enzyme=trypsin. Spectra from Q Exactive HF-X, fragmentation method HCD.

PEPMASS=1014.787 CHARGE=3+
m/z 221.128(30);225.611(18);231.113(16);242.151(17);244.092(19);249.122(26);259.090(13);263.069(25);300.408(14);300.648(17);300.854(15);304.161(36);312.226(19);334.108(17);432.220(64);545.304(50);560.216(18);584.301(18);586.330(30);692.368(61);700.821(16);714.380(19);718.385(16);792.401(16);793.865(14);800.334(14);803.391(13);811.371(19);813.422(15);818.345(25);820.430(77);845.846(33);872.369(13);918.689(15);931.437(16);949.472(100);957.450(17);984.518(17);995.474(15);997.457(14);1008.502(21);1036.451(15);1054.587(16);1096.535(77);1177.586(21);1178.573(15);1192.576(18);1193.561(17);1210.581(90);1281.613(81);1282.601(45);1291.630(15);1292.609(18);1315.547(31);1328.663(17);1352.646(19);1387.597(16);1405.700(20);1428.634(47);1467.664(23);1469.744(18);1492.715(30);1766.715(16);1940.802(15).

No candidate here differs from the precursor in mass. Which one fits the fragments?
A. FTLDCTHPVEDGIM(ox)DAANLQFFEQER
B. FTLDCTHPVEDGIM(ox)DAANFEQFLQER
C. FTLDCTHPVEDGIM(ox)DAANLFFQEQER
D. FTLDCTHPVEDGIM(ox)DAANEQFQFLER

FTLDCTHPVEDGIM(ox)DAANFEQFLQER, option B. Looking at matched b and y ions, we get 12 for A, 16 for B, 12 for C and 12 for D.

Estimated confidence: very strong, 99%
Peaks accounted for:
- 304.161: y2
- 432.220: y3
- 545.304: y4
- 692.368: y5
- 820.430: y6
- 949.472: y7
- 1096.535: y8
- 1210.581: y9
- 1281.613: y10
- 1352.646: y11
- 1467.664: y12
- 249.122: b2
- 818.345: b7
- 1315.547: b12
- 1428.634: b13
- 845.846: b15++
- 803.391: y6-NH3
- 1192.576: y9-H2O
- 1193.561: y9-NH3
- 231.113: b2-H2O
- 800.334: b7-H2O
- 872.369: b16-H2O++
- 221.128: a2
- 242.151: int(LQ)
- 263.069: int(M(ox)D)